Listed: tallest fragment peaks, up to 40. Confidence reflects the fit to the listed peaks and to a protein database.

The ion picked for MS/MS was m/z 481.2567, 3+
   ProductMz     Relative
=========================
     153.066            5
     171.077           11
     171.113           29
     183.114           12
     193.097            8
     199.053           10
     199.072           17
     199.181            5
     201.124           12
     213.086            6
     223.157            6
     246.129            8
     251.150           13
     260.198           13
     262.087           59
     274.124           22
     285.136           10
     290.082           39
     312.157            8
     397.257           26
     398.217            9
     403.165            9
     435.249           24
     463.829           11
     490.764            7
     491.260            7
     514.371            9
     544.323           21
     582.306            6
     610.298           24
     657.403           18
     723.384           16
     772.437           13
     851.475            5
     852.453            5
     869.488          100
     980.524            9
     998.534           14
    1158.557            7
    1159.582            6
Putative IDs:
  GLIC[Carbamidomethyl]EPDLFHIK: confident, 99%
Matched intensity: 81% | Observed mass: 1440.748 Da | Order taken from the database: G1-L2, I11-K12
Assignments:
869.488  y7
262.087  internal C[Carbamidomethyl]E-28
290.082  internal C[Carbamidomethyl]E
171.113  b2
397.257  y3
435.249  y7^2
610.298  internal PDLFH
274.124  internal IC[Carbamidomethyl]
544.323  y4
657.403  y5
723.384  internal PDLFHI
998.534  y8
772.437  y6
260.198  y2
251.150  internal HI
285.136  internal FH
398.217  internal LFH
980.524  y8-18
403.165  internal IC[Carbamidomethyl]E
246.129  internal IC[Carbamidomethyl]-28
1158.557  y9
491.260  y8-17^2
490.764  y8-18^2
213.086  internal PD
223.157  internal HI-28
852.453  y7-17
851.475  y7-18

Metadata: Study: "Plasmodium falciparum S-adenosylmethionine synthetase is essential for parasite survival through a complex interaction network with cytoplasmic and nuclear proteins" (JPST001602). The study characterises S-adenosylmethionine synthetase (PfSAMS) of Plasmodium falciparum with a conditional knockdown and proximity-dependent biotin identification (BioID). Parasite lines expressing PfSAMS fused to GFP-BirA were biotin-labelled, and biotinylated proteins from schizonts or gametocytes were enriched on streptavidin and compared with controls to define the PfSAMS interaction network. Proteolysis was carried out with trypsin. Fragmentation by HCD.